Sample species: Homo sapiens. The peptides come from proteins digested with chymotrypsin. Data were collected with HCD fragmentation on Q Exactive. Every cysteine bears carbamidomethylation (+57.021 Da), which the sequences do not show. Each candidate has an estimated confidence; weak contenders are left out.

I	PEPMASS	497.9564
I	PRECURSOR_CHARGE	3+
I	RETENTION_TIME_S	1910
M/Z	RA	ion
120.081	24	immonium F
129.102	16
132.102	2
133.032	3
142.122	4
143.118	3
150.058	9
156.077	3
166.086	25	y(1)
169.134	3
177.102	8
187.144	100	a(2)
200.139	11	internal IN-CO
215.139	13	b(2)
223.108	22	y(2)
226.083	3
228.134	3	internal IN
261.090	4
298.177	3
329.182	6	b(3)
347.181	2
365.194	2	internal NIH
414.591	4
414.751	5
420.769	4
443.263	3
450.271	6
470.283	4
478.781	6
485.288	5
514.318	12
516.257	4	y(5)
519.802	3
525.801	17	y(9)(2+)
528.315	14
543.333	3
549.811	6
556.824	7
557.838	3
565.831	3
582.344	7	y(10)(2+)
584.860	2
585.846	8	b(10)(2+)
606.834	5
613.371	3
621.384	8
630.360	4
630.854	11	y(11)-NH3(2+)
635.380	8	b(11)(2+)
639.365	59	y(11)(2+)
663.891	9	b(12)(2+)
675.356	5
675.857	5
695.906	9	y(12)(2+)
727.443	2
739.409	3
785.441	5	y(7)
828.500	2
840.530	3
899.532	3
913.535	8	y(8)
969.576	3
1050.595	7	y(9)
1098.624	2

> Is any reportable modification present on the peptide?
Negative.

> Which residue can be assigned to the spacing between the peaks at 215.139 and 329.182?
Delta = 114.043; match: asparagine (N) (residue mass 114.043).

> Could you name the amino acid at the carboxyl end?
F, phenylalanine.

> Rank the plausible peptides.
{"TINIHKRIHGVGF": "99%"}

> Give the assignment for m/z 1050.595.
m/z 1050.595 is assigned as y(9), that is, the last 9 residues (HKRIHGVGF), charge 1+.

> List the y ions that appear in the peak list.
y1, y2, y5, y7, y8, y9, y10, y11 and y12.

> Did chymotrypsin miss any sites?
None.

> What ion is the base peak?
The identity of the m/z 187.144 peak is a(2): the first 2 residues (TI), charge 1+, minus CO.